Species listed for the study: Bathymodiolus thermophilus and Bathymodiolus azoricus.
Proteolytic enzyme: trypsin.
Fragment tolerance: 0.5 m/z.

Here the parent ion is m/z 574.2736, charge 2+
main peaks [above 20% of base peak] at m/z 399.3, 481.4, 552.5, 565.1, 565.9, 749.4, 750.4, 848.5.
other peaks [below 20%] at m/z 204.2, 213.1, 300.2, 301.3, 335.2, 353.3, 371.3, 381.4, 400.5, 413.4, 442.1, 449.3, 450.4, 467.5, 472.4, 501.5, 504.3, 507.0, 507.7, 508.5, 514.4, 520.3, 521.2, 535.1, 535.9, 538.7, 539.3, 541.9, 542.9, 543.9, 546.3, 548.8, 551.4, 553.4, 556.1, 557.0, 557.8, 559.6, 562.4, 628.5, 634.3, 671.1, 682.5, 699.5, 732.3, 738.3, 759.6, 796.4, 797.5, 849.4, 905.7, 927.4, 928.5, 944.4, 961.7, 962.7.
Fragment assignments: 204.2 [y2], 335.2 [y3], 449.3 [y4], 520.3 [y5], 634.3 [y6], 749.4 [y7], 848.5 [y8], 481.4 [y9++], 538.7 [y10++], 300.2 [b3], 399.3 [b4], 514.4 [b5], 699.5 [b7], 944.4 [b9], 732.3 [y7-NH3], 796.4 [b8-NH3], 927.4 [b9-NH3], 371.3 [a4], 565.1 [precursor-H2O++], 400.5 [b4 isotope], 750.4 [y7 isotope], 849.4 [y8 isotope], 928.5 [b9-NH3 isotope]
Best hit: ADLVDNANMGK 0.99
Modified residues: none
Molecular formula: C46H78N14O18S
Calculated mass: 1146.5339 Da
Bonds covered: 9 of 10
Stretches of unproven order: G10-K11